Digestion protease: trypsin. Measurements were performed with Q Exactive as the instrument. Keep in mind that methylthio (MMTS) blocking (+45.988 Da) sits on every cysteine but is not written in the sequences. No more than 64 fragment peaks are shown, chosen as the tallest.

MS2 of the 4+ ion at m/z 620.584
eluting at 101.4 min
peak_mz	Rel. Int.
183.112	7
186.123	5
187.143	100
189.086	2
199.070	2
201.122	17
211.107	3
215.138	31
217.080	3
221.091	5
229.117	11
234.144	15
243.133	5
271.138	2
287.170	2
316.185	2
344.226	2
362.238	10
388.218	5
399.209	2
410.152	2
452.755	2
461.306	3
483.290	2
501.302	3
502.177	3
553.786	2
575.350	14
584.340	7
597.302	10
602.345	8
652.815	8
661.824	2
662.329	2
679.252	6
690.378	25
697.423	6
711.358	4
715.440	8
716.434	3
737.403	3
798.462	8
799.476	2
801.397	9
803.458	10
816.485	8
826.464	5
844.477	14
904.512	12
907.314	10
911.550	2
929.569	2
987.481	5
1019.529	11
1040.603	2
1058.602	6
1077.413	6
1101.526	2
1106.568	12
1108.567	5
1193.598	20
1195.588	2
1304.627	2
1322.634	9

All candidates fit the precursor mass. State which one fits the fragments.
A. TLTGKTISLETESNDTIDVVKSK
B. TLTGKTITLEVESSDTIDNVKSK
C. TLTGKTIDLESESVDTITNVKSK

Chosen: B (TLTGKTITLEVESSDTIDNVKSK). Totals of matched b and y ions: 8 for A, 24 for B and 9 for C.

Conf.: firm, 99%
Assigned peaks:
ion	m/z
int. GK	186.123
a(2)	187.143
int. ES-CO	189.086
int. ES-H2O	199.070
int. EV-CO	201.122
int. EV-H2O	211.107
b(2)	215.138
int. ES	217.080
int. EV	229.117
y(2)	234.144
int. LE	243.133
int. TGK	287.170
b(3)	316.185
y(3)-H2O	344.226
y(3)	362.238
int. TGKT	388.218
y(8)²⁺	452.755
y(4)	461.306
b(5)-H2O	483.290
b(5)	501.302
y(10)²⁺	553.786
y(5)	575.350
b(6)-H2O	584.340
y(11)²⁺	597.302
b(6)	602.345
y(12)-H2O²⁺	652.815
y(12)²⁺	661.824
y(12)²⁺ M+1	662.329
y(6)	690.378
b(7)-H2O	697.423
y(13)²⁺	711.358
b(7)	715.440
b(8)-H2O	798.462
y(7)	803.458
b(8)	816.485
y(8)	904.512
b(9)-H2O	911.550
b(9)	929.569
y(9)	1019.529
b(10)-H2O	1040.603
b(10)	1058.602
y(10)	1106.568
y(11)	1193.598
y(12)-H2O	1304.627
y(12)	1322.634